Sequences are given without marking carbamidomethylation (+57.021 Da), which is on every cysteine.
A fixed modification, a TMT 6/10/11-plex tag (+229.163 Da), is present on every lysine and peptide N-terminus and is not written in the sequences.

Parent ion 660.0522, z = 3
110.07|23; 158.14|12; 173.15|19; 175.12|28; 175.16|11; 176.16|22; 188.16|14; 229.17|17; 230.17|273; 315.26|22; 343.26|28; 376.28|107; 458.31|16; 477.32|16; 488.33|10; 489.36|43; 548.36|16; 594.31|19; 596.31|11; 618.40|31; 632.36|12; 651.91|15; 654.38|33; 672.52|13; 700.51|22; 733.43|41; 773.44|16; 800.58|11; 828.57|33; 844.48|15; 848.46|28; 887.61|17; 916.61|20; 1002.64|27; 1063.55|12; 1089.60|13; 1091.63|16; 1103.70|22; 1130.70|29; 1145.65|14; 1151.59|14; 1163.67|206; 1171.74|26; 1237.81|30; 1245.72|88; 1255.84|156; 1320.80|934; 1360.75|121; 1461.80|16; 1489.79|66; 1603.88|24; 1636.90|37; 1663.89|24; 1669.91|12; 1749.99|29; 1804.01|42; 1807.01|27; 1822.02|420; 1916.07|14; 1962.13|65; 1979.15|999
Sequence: IKQSSQDN[Deamidated]ELK (0.99)
PTMs: deamidation on N8; Formula: C77[13C]12H151N18[15N]3O28; Theoretical neutral mass: 1977.1351 Da; Explained intensity: 24%; Bond coverage: 10 of 10; Protein: Peptidyl-prolyl cis-trans isomerase G (PPIG, Q13427); Species: Homo sapiens; Observed mass: 1977.135 Da; Order not fixed by the main ion series: none
Fragment ions: {"230.17": "whole tag", "1360.75": "b8", "376.28": "y1", "1245.72": "b7", "1489.79": "b9", "489.36": "y2", "733.43": "y4", "654.38": "parent-NH3³⁺", "828.57": "b3", "618.40": "y3", "1130.70": "b6", "343.26": "b1", "848.46": "y5", "1002.64": "b5", "315.26": "a1", "700.51": "b2", "1461.80": "a9", "458.31": "b4²⁺", "672.52": "a2", "1063.55": "y7", "800.58": "a3"}

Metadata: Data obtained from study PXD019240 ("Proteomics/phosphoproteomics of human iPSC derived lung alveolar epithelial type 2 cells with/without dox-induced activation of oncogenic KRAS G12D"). Sample: Homo sapiens. Conditions of this sample: strain: iPSC line with NKX2-1 GFP and SFTPC tdTomato reporters; material: iPSC-derived alveolar epithelial type 2 cells; genotype: doxycycline-inducible KRAS G12D in AAVS1; extract: whole proteome; tmt mix: doxycycline vs vehicle. Digest: trypsin. Source instrument: Q Exactive HF-X. Fragment m/z values are singly charged equivalents where a charge could be assigned, and as recorded otherwise.